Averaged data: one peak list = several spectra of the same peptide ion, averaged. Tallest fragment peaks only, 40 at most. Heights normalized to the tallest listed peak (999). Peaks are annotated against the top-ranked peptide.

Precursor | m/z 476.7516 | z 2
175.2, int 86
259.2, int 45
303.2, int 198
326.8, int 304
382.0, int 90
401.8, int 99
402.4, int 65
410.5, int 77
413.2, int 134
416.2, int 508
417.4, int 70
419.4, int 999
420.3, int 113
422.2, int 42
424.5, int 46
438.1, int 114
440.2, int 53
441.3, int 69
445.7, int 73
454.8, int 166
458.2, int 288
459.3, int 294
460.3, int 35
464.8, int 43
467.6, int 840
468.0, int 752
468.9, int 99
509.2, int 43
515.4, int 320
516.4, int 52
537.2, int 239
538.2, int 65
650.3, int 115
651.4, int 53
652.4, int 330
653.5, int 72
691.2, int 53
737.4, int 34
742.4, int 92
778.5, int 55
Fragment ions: 175.2 y1 +R; 303.2 y3 +GA; 416.2 y4 +I; 515.4 y5 +V; 652.4 y6 +H; 326.8 y6²⁺; 419.4 y8²⁺ +GQ; 438.1 b4; 537.2 b5 +V; 650.3 b6 +I; 778.5 b8 +GA; 509.2 a5; 467.6 precursor-H2O²⁺; 417.4 y4+i; 516.4 y5+i; 538.2 b5+i; 651.4 b6+i; 653.5 y6+i
Leading candidate: DGQHVIGAR
Certainty: almost certain, 99%
Modifications: none; Molecular formula: C39H65N15O13; Theoretical neutral mass: 951.4886 Da; Matched intensity: 62%; Backbone bonds with an ion: 6 of 8; From protein: ATP-dependent RNA helicase ded1 (ded1, O13370)

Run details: The sample was sourced from Schizosaccharomyces pombe. Spectra were acquired by CID fragmentation. Low-resolution MS/MS; allow 0.5 m/z on fragment masses.